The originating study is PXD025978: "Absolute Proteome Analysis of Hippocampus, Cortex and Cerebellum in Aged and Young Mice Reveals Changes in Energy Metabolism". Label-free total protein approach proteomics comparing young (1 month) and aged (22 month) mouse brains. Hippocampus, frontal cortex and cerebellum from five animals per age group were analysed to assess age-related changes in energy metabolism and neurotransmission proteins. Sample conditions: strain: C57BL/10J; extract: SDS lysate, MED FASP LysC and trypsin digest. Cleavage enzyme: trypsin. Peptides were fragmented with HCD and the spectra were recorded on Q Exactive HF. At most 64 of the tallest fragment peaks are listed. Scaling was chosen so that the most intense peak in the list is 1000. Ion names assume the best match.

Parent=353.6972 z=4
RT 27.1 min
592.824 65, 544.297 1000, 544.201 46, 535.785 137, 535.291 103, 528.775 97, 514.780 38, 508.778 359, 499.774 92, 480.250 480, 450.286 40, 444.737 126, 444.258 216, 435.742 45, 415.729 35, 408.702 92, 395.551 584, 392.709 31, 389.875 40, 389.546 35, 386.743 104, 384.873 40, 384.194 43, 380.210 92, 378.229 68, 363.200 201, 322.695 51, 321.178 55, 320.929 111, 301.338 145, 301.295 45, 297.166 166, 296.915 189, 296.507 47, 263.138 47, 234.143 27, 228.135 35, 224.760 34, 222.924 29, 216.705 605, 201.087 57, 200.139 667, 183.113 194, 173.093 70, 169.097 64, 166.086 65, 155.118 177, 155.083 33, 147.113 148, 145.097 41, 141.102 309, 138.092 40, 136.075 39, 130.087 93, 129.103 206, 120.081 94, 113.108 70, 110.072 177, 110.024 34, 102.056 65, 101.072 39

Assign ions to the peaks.
147.113 -> y1, 386.743 -> y6 2+, 444.258 -> y7 2+, 296.507 -> y7 3+, 508.778 -> y8 2+, 544.297 -> y9 2+, 363.200 -> y9 3+, 592.824 -> y10 2+, 395.551 -> y10 3+, 296.915 -> y10 4+, 228.135 -> b2, 129.103 -> y1-H2O, 130.087 -> y1-NH3, 378.229 -> y6-NH3 2+, 435.742 -> y7-NH3 2+, 499.774 -> y8-H2O 2+, 535.291 -> y9-H2O 2+, 535.785 -> y9-NH3 2+, 200.139 -> a2, 141.102 -> internal-PA-CO, 169.097 -> internal-PA, 173.093 -> internal-AE-CO, 201.087 -> internal-AE, 102.056 -> imm E, 297.166 -> y10 4+ M+1

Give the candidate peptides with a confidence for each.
{"NLPAEDRALREK": "firm"}